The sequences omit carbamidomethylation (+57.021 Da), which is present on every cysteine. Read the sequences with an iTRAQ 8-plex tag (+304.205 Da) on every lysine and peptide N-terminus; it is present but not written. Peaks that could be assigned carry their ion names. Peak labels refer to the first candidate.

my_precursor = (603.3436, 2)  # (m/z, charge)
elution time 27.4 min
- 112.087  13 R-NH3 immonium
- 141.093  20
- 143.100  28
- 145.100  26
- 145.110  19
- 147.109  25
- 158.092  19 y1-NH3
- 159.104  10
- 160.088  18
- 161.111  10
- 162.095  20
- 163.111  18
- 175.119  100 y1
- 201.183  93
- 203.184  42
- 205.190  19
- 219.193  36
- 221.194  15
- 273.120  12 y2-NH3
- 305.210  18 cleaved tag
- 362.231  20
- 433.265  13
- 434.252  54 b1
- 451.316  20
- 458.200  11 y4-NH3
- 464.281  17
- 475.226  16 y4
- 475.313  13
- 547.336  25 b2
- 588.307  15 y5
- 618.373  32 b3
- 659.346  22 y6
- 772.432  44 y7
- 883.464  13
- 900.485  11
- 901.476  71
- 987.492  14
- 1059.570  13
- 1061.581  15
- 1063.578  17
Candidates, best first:
1. ELALGQDR, 99%
Chemical formula: C44[13C]7H88N15[15N]O17
Precursor error: +0.7 ppm
Explained intensity: 37%
Bonds covered: 5 of 7
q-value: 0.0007

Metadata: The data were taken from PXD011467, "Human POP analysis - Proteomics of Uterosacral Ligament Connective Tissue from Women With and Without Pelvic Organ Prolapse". Organism: Homo sapiens. The sample: material: uterosacral ligament connective tissue. Protein digestion was performed with trypsin. Data were collected on Q Exactive.